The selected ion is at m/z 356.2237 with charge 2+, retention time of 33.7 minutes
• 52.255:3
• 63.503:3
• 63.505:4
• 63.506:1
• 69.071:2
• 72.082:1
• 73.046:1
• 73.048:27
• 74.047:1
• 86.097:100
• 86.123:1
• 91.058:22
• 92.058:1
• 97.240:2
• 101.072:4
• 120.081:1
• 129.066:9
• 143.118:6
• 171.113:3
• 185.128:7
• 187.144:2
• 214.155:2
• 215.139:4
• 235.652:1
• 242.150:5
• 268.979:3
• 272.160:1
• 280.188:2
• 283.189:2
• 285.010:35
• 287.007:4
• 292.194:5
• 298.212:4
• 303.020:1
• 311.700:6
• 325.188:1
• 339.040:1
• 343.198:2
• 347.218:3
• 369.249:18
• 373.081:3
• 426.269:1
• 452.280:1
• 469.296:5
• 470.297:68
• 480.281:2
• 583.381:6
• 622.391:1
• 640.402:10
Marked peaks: 185.128: y1 +R[Label:13C(6)15N(4)]; 298.212: y2 +I; 369.249: y3 +A; 470.297: y4 +T; 235.652: y4++; 583.381: y5 +I; 292.194: y5++; 640.402: y6 +G; 129.066: b2 +AG; 242.150: b3 +I; 343.198: b4 +T; 283.189: y5-H2O++; 622.391: y6-H2O; 311.700: y6-H2O++; 325.188: b4-H2O; 101.072: a2; 214.155: a3; 347.218: precursor-H2O++; 143.118: int(GI-CO); 171.113: int(GI); 187.144: int(IT-CO); 215.139: int(IT); 272.160: int(GIT); 86.097: imm L/I
Putative peptide: AGITAIR[Label:13C(6)15N(4)] 99%
Modified residues: a heavy SILAC label on R7 | Molecular formula: C24[13C]6H56N6[15N]4O9 | Monoisotopic mass: 710.4314 Da | Mass error: +2.0 ppm | Intensity explained: 68% | Neutral mass: 710.433 Da | Residues whose order the peaks leave open: none

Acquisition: The sample is from Drosophila melanogaster. Sample details: strain: S2R+; material: cells; silac mix: Hakai knockdown (heavy) vs lacZ control knockdown (light), forward. Cleavage enzyme: trypsin. Acquisition details: instrument Q Exactive Plus, fragmentation HCD.